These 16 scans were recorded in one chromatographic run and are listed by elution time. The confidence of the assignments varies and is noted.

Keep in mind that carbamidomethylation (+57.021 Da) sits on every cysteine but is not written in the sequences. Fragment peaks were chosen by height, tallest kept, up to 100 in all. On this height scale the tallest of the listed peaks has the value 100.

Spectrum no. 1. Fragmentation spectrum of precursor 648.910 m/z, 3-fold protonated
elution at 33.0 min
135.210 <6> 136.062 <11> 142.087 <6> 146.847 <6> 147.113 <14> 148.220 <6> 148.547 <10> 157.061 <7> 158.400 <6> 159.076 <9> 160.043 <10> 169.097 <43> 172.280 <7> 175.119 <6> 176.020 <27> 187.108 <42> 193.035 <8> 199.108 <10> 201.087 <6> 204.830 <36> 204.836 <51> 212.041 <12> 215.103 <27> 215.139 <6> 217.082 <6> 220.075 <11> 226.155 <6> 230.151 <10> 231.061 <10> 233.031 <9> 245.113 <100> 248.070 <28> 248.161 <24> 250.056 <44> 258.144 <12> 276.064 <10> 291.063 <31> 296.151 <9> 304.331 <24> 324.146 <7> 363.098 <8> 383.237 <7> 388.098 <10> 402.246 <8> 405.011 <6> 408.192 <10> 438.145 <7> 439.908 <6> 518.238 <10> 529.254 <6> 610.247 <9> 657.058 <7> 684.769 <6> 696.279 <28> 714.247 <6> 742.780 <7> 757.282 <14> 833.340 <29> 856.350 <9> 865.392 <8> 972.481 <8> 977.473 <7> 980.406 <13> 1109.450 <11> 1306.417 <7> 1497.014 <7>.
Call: VDCSDGSDEFHCQCTK
Chance of being right: 0.99
Modified residues: only the fixed ones; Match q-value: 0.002; Observed mass: 1943.708 Da; Stretches of unproven order: V1-D2, C3-D5, G6-D8, C12-Q13
Peak identities:
- y1, 147.11
- a2, 187.11
- b2, 215.10
- y2-H2O, 230.15
- y2, 248.16
- internal DCS, 363.10
- y3, 408.19
- y4-H2O, 518.24
- y11^2, 684.77
- y5, 696.28
- y6, 833.34
- y7, 980.41
- y8, 1109.45

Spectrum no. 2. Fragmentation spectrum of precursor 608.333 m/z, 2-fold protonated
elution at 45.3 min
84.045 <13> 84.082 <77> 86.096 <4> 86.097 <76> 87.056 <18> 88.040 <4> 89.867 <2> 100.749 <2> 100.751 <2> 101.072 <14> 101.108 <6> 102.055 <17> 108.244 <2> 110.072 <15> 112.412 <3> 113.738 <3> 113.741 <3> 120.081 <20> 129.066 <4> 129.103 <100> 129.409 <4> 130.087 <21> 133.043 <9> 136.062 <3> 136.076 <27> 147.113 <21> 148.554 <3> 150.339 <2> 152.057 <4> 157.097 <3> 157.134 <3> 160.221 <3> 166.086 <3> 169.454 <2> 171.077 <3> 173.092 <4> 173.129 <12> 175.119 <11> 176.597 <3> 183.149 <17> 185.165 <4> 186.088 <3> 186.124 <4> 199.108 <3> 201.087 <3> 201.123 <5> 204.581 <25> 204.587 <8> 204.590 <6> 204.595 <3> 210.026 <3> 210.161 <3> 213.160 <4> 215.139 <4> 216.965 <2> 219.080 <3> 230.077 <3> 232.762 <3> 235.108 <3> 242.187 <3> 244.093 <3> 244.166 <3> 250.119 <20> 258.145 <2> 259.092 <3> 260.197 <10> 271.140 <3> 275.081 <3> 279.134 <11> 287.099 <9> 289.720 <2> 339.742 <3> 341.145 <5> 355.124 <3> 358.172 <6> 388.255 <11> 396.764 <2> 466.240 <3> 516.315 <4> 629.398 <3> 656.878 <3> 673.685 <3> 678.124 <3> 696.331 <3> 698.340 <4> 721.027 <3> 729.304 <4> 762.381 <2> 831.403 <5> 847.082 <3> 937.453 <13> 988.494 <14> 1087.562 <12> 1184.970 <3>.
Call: KVEDDIQGALK
Chance of being right: 0.90
Modified residues: none; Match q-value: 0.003; Observed mass: 1214.651 Da; Stretches of unproven order: E3-D5, G8-A9
Peak identities:
- Imm-E-H2O, 84.05
- Imm-K-NH3, 84.08
- Imm-L/I, 86.10
- Imm-D, 88.04
- Imm-Q, 101.07
- a1, 101.11
- Imm-E, 102.06
- y1-H2O, 129.10
- y1-NH3, 130.09
- y1, 147.11
- b2-H2O, 210.16
- y2-H2O, 242.19
- y2, 260.20
- y4, 388.26
- y5, 516.32
- y6, 629.40
- y9, 988.49
- y10, 1087.56

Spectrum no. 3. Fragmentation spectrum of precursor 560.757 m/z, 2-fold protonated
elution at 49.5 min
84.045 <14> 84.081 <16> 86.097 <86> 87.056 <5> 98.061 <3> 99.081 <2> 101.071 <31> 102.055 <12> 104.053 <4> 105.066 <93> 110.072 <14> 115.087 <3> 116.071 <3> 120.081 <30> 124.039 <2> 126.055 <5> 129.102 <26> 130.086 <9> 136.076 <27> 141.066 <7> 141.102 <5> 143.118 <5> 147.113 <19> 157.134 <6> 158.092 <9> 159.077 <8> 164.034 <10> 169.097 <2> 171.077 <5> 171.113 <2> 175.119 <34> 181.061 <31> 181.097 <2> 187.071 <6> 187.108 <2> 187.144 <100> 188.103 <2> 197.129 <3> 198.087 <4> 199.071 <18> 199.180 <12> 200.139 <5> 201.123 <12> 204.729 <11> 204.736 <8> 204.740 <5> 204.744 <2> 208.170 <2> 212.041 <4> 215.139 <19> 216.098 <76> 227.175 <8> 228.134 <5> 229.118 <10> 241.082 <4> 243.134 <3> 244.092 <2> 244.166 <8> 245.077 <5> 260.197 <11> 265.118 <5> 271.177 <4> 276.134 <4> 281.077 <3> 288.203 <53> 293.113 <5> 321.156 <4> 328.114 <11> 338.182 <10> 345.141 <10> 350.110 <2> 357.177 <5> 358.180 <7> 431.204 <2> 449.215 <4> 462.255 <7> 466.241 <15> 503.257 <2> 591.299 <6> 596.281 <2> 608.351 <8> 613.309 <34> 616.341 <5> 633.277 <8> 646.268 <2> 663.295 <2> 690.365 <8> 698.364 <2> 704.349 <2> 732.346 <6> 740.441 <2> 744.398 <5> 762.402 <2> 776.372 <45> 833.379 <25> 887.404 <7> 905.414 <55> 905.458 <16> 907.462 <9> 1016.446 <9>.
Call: SQEYFQYR
Chance of being right: 0.98
Modified residues: none; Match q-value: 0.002; Observed mass: 1119.499 Da; Stretches of unproven order: S1-Q2
Peak identities:
- Imm-E-H2O, 84.05
- Imm-Q, 101.07
- Imm-E, 102.06
- Imm-F, 120.08
- Imm-Y, 136.08
- y1-NH3, 158.09
- y1, 175.12
- a2, 188.10
- b2-H2O, 198.09
- b2-NH3, 199.07
- b2, 216.10
- y2-NH3, 321.16
- b3-NH3, 328.11
- y2, 338.18
- b3, 345.14
- y3-NH3, 449.22
- y3, 466.24
- y4-NH3, 596.28
- y4, 613.31
- y5, 776.37
- y6-H2O, 887.40
- y6, 905.41
- y7-NH3, 1016.45

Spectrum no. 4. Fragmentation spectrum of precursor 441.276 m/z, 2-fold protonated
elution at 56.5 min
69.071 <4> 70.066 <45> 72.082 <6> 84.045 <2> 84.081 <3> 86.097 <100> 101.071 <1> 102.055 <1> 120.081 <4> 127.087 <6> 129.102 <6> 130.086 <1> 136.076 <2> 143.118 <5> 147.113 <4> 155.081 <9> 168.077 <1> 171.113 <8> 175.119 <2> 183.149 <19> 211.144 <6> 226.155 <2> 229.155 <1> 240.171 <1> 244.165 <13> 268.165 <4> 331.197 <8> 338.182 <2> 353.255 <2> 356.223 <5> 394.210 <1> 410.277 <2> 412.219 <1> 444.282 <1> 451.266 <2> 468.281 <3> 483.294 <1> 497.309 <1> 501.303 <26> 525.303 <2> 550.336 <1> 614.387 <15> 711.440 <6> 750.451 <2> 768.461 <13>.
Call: IGPLPISGK
Chance of being right: 0.90
Modified residues: none; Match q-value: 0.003; Observed mass: 880.537 Da; Stretches of unproven order: P5-G8
Peak identities:
- Imm-P, 70.07
- Imm-K-NH3, 84.08
- Imm-L/I, 86.10
- internal GP-CO, 127.09
- y1-H2O, 129.10
- y1-NH3, 130.09
- a2, 143.12
- y1, 147.11
- internal GP, 155.08
- b2, 171.11
- internal PL-CO, 183.15
- internal PL, 211.14
- a3, 240.17
- b3, 268.17
- y7^2, 356.22
- y5-H2O, 483.29
- y5, 501.30
- y6, 614.39
- y7, 711.44
- y8-H2O, 750.45
- y8, 768.46

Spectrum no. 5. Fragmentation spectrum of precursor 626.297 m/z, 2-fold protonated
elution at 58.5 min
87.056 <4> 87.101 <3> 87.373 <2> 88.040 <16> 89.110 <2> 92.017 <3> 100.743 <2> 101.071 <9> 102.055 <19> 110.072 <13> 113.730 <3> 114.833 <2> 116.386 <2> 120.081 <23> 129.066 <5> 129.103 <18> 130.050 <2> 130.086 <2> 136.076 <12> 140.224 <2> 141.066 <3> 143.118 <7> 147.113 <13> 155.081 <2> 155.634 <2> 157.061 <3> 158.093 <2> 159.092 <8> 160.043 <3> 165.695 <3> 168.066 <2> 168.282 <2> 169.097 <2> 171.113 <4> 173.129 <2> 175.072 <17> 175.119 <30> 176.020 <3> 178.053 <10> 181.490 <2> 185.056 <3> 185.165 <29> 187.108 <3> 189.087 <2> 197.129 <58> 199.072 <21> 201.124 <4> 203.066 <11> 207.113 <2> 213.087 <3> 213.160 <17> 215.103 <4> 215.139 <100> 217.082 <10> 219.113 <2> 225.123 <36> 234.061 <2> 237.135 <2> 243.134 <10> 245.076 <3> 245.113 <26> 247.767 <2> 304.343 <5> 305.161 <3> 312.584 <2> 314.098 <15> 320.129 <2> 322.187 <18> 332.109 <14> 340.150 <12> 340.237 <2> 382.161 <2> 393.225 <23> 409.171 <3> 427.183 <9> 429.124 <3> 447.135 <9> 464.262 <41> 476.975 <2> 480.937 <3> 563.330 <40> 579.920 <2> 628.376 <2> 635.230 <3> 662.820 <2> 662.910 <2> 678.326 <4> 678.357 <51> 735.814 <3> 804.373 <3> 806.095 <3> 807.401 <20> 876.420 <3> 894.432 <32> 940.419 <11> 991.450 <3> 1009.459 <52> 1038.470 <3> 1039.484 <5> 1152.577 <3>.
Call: none found
Observed mass: 1250.579 Da

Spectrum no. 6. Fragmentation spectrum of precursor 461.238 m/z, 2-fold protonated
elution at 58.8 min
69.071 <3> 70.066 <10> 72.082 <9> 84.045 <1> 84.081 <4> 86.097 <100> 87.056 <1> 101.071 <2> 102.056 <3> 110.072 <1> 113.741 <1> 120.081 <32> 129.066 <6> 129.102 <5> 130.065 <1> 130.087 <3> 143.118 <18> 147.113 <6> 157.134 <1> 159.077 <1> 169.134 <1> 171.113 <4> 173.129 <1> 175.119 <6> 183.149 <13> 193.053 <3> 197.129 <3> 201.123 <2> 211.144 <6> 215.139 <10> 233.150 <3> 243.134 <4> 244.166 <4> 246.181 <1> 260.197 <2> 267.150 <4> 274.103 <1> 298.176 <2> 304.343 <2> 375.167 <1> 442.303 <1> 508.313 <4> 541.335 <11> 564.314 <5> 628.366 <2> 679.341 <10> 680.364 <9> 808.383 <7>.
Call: IEDFLER
Chance of being right: 0.50
Observed mass: 920.461 Da
Peak identities:
- Imm-E-H2O, 84.05
- Imm-L/I, 86.10
- Imm-E, 102.06
- Imm-F, 120.08
- y1, 175.12
- a2, 215.14
- b2, 243.13
- y4, 564.31
- y5, 679.34
- y6, 808.38

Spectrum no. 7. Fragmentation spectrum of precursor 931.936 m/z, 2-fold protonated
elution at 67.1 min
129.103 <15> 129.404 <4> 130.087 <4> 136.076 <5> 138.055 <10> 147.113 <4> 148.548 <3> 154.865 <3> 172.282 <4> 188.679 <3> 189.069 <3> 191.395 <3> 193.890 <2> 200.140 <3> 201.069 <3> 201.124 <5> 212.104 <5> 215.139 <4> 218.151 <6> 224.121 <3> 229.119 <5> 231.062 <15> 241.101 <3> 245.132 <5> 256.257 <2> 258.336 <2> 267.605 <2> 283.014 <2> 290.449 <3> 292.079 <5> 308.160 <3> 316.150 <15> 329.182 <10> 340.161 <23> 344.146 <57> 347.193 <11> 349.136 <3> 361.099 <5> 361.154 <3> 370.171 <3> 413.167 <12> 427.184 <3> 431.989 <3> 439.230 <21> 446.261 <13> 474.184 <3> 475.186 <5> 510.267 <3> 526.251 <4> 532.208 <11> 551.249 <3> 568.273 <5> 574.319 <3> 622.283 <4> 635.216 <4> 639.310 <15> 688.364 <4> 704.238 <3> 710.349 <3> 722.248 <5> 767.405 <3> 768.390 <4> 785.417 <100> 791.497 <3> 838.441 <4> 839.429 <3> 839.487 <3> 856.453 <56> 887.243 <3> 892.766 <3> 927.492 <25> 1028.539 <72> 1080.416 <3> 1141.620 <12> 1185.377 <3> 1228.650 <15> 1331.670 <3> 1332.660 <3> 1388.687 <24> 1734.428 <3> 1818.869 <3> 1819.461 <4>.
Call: unidentified
Observed mass: 1861.857 Da

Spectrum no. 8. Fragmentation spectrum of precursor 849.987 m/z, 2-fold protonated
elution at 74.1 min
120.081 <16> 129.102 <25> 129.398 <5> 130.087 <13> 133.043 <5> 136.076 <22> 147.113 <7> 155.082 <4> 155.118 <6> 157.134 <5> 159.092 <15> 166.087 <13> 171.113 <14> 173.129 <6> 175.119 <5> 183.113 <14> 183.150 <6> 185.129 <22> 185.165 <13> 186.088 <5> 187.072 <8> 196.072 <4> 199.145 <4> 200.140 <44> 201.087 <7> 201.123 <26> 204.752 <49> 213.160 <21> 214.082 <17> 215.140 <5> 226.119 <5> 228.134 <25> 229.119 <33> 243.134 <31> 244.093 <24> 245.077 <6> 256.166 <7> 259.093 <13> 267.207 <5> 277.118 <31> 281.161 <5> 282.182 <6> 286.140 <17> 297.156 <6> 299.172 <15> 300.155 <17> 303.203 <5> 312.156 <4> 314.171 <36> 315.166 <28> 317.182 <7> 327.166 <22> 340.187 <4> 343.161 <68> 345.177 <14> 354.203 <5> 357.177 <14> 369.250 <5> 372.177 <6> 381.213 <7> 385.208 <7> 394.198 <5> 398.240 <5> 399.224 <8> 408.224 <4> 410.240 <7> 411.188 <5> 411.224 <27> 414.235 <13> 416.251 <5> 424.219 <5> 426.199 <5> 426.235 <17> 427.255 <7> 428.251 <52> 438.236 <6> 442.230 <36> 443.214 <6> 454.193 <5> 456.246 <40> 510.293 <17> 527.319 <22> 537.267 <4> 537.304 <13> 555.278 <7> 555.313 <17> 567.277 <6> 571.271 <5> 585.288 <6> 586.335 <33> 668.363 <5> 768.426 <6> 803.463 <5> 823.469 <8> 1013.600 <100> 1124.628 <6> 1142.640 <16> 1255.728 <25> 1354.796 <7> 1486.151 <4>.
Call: GSSIVLEPINTGTAIVK
Chance of being right: 0.90
Modified residues: none; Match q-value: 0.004; Observed mass: 1697.959 Da; Stretches of unproven order: G1-I4, P8-I9, N10-V16
Peak identities:
- y1-H2O, 129.10
- y1-NH3, 130.09
- y1, 147.11
- b3-H2O, 214.08
- a4, 317.18
- b4-H2O, 327.17
- b4, 345.18
- b5-H2O, 426.24
- b7-H2O, 668.36
- y8, 803.46
- y10, 1013.60
- y11-H2O, 1124.63
- y11, 1142.64
- y12, 1255.73
- y13, 1354.80

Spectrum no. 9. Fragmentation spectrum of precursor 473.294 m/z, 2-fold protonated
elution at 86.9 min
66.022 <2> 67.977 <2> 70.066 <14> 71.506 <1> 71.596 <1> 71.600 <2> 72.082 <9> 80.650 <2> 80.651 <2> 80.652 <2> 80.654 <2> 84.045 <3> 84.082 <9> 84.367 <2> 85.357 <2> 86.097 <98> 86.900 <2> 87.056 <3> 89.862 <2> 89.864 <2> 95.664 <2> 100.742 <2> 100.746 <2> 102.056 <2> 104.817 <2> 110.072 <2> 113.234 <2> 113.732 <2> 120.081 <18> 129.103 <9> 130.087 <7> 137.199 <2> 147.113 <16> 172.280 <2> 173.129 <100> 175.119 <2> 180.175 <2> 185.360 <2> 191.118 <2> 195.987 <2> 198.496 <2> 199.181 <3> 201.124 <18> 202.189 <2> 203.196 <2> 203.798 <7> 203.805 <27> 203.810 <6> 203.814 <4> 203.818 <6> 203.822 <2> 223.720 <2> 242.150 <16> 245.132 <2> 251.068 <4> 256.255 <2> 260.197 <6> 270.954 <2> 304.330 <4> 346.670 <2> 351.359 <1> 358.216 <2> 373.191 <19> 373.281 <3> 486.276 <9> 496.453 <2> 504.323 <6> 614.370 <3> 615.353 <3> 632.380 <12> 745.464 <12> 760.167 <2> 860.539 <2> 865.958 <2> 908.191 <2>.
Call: SLIQMLIK
Chance of being right: 0.95
Modified residues: none; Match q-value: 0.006; Observed mass: 944.573 Da; Stretches of unproven order: S1-L2
Peak identities:
- Imm-Q-NH3, 84.05
- Imm-K-NH3, 84.08
- Imm-L/I, 86.10
- y1-H2O, 129.10
- y1-NH3, 130.09
- y1, 147.11
- a2, 173.13
- b2, 201.12
- internal IQ, 242.15
- internal ML, 245.13
- y2, 260.20
- internal MLI, 358.22
- internal IQM, 373.19
- y3, 373.28
- internal LIQM, 486.28
- y4, 504.32
- y5-NH3, 615.35
- y5, 632.38
- y6, 745.46

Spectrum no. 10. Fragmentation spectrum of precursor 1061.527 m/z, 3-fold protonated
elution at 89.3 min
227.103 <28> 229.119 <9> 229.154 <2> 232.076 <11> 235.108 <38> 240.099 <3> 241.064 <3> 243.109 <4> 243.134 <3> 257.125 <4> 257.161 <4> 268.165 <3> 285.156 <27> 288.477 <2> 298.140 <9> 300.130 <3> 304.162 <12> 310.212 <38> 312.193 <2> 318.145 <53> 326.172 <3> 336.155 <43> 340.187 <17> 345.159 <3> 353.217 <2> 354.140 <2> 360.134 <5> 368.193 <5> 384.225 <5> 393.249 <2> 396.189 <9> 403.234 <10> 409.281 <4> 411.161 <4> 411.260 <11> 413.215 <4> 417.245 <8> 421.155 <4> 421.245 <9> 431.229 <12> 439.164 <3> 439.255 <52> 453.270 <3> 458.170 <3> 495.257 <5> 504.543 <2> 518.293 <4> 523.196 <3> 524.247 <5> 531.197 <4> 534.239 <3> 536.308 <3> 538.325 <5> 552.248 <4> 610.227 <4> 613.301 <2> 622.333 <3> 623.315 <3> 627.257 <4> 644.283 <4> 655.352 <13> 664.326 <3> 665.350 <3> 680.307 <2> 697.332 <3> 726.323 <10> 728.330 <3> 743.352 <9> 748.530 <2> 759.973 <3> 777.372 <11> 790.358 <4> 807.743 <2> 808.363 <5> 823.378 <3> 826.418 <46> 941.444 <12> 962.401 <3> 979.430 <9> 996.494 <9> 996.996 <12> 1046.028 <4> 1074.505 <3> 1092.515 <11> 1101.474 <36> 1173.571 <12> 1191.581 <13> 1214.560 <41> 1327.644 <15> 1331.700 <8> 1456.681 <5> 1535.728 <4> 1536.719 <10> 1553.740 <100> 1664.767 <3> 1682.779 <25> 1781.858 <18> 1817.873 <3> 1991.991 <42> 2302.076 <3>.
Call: unknown
Observed mass: 3181.559 Da

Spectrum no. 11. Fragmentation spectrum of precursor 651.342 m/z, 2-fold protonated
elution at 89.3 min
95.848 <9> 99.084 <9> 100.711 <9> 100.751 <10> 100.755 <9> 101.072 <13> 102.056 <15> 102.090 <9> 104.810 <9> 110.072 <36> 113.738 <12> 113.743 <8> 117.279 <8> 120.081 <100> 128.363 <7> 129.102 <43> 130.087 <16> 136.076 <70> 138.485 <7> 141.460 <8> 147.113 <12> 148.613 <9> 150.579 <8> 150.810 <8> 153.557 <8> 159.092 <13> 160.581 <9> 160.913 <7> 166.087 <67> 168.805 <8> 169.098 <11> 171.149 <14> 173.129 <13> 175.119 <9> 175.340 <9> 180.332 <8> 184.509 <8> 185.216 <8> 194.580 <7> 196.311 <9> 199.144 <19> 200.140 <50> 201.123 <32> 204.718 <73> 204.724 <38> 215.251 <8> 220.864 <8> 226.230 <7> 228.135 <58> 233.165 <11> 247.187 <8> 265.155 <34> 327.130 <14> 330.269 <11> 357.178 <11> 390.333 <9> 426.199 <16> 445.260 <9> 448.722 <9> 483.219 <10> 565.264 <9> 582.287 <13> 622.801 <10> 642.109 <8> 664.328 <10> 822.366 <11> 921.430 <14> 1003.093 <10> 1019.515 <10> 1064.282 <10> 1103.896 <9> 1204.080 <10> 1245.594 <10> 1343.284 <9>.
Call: unassigned
Observed mass: 1300.669 Da

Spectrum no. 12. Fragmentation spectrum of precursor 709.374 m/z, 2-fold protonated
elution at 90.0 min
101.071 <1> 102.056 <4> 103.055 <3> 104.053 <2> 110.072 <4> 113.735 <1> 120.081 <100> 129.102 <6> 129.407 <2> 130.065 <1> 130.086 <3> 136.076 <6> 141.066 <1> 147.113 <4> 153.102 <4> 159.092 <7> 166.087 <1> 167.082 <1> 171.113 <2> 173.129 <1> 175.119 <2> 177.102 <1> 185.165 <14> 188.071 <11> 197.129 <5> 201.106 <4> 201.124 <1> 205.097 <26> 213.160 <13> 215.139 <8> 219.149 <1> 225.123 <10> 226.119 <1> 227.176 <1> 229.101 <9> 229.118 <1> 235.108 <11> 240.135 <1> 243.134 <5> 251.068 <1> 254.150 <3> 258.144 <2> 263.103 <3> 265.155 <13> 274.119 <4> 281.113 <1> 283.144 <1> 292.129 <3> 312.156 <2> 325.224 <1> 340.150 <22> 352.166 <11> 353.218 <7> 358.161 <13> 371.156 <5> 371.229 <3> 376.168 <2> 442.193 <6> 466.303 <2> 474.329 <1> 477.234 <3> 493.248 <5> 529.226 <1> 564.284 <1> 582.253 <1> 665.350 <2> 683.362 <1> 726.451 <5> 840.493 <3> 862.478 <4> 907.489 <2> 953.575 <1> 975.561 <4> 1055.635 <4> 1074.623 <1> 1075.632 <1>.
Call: unidentified
Observed mass: 1416.733 Da

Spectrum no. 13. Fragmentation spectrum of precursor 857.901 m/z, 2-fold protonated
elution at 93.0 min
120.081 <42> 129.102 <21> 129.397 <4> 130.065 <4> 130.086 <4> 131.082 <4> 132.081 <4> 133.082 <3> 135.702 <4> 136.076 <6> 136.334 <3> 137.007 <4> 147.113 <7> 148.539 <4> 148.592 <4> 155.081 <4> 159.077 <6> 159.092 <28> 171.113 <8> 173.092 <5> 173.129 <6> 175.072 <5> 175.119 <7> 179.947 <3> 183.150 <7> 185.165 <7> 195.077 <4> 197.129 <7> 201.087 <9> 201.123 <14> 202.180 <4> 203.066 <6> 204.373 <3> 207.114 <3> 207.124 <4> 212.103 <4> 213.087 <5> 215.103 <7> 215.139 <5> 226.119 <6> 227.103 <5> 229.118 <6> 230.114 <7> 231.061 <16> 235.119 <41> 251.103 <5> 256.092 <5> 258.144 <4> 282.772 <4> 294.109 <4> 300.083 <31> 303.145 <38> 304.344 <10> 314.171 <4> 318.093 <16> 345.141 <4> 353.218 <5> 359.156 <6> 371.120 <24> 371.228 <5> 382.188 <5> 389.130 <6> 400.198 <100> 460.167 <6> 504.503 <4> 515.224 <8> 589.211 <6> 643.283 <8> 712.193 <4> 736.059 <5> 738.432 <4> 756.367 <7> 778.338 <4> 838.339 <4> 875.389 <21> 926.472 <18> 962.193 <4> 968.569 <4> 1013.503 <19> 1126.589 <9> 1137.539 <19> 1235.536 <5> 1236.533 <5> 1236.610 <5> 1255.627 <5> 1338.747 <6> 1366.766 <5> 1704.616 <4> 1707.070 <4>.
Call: no peptide assigned
Observed mass: 1713.787 Da

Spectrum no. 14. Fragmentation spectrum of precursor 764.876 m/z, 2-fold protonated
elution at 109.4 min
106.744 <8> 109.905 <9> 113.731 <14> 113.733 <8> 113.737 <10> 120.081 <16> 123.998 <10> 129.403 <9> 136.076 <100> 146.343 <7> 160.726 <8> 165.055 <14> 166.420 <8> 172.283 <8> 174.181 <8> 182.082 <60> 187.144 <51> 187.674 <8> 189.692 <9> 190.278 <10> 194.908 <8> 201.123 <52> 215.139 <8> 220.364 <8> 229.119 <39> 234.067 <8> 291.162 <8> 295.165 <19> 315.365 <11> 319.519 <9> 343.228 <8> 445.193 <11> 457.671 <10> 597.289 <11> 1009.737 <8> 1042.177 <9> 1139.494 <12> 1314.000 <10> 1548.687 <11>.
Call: none found
Observed mass: 1527.737 Da

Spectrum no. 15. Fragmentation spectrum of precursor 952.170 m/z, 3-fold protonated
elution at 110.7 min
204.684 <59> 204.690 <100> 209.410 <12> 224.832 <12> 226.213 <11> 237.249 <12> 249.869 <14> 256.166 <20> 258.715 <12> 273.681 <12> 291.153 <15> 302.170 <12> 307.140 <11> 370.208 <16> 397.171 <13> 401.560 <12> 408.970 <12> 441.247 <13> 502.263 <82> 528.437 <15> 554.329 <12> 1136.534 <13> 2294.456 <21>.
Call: no confident match
Observed mass: 2853.488 Da

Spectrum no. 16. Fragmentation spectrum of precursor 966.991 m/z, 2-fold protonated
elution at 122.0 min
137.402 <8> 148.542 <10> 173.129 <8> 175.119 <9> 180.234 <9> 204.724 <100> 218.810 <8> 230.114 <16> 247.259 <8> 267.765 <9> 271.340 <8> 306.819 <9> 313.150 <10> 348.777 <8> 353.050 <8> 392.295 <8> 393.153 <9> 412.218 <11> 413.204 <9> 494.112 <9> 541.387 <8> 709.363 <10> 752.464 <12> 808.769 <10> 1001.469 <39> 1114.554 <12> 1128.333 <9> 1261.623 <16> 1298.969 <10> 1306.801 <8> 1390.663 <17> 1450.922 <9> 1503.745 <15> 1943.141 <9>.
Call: QTTVLEFLYELYNSGR
Chance of being right: 0.99
Modified residues: none; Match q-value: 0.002; Observed mass: 1931.967 Da; Stretches of unproven order: Q1-T2, T3-V4, Y9-E10, L11-G15
Peak identities:
- y1, 175.12
- b2, 230.11
- b3-H2O, 313.15
- b4-H2O, 412.22
- b4-NH3, 413.20
- y6, 709.36
- y8, 1001.47
- y9, 1114.55
- y10, 1261.62
- y11, 1390.66
- y12, 1503.75

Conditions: Cleavage enzyme: trypsin. MS used: Q Exactive.